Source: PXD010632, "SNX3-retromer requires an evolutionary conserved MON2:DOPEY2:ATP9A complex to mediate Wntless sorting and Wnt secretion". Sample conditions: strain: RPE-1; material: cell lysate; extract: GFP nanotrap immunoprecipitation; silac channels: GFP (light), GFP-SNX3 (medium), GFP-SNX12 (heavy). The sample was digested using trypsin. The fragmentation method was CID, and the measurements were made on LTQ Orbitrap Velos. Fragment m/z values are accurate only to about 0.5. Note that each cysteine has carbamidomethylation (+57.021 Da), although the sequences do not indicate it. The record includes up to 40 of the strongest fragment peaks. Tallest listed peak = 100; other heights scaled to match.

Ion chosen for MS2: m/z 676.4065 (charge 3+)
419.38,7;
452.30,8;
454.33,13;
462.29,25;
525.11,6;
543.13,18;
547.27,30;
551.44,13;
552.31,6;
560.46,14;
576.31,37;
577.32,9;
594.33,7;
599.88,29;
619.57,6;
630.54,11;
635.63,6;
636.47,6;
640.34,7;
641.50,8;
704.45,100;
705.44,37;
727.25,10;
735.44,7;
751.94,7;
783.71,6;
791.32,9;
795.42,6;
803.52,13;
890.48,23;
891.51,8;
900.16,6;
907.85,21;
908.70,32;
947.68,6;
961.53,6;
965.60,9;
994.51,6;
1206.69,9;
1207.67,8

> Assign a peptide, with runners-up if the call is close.
VLPQLISTITASVQNPALR[+6.0201] (0.99)

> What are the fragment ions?
704.45,y6
576.31,y5
705.44,y6 isotope
462.29,y4
890.48,y8
907.85,y17++
560.46,b11-H2O++
551.44,b5
803.52,y7
1206.69,b12-H2O
577.32,y5 isotope
965.60,b9
1207.67,b12-H2O isotope
891.51,y8 isotope
636.47,a6
783.71,b15++
552.31,b5 isotope
947.68,b9-H2O
795.42,y15++
961.53,y9

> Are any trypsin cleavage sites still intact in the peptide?
None present.

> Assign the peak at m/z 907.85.
The peak at m/z 907.85 is assigned to y17++, which represents the last 17 residues (PQLISTITASVQNPALR), charge 2+.

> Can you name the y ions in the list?
y4, y5, y6, y7, y8, y9, y15 and y17.